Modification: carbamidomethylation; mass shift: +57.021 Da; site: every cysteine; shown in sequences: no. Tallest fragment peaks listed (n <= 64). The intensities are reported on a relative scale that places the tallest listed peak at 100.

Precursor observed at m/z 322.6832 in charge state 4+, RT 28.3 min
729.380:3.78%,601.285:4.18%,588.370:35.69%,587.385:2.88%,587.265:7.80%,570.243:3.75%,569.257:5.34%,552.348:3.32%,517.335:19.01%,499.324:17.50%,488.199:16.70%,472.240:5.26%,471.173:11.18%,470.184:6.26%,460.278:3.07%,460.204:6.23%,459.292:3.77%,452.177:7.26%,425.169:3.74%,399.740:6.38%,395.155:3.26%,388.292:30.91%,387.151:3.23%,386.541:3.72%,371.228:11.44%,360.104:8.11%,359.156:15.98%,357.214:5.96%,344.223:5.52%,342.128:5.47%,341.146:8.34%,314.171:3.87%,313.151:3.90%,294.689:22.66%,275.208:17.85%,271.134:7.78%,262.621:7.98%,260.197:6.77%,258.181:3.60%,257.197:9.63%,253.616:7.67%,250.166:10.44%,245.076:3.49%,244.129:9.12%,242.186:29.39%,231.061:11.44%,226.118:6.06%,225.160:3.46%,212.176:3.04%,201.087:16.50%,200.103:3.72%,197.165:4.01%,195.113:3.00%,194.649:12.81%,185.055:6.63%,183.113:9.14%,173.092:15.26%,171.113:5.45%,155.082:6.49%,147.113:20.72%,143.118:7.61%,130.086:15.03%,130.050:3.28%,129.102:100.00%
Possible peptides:
- LKDDEVAQ(+0.98)LKK (prob. 99%)
Modified residues: deamidation on Q8
Theoretical neutral mass: 1286.7082 Da
Measured neutral mass: 1286.704 Da
Stretches of unproven order: L1-K2
Fragment annotation: y1 at 147.113, y2 at 275.208, y3 at 388.292, y3²⁺ at 194.649, y4 at 517.335, y5 at 588.370, y5²⁺ at 294.689, y6²⁺ at 344.223, b2 at 242.186, b3 at 357.214, b4 at 472.240, b5 at 601.285, y1-H2O at 129.102, y1-NH3 at 130.086, y2-H2O at 257.197, y2-NH3 at 258.181, y4-H2O at 499.324, y7-H2O²⁺ at 399.740, b2-NH3 at 225.160, int(AQ(+0.98)L) at 314.171, int(KDD) at 359.156, int(DDE) at 360.104, int(Q(+0.98)LK) at 371.228, int(KDDE) at 488.199

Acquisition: Derived from Homo sapiens. The digestion used trypsin. Ions fragmented via HCD.